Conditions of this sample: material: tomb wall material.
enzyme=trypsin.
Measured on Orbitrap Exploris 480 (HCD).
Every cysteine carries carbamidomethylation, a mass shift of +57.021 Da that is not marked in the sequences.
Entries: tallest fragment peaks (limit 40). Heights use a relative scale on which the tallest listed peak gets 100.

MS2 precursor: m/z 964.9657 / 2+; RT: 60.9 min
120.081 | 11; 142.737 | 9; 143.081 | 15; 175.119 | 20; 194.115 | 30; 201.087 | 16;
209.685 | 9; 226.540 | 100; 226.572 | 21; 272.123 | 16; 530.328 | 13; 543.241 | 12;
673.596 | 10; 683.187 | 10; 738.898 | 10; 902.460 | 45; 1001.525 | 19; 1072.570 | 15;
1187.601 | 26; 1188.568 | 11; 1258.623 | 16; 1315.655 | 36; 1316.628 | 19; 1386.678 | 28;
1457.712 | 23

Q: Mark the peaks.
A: y8 902.460; y13 1315.655; y14 1386.678; y11 1187.601; y15 1457.712; y1 175.119; y9 1001.525; y12 1258.623; b3 272.123; int AE 201.087; y10 1072.570; b2 143.081; y4 530.328; b6 543.241

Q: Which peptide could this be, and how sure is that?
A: AAEAEAAGADAVGAEDLIER (0.99)

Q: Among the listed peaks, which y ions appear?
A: y1, y4, y8, y9, y10, y11, y12, y13, y14 and y15.

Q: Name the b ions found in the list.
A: b2, b3 and b6.

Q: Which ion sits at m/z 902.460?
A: For m/z 902.460, the assignment is y8: the last 8 residues (GAEDLIER), charge 1+.

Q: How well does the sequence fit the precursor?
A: The mass error is +2.3 ppm, as the calculated m/z is 964.9634.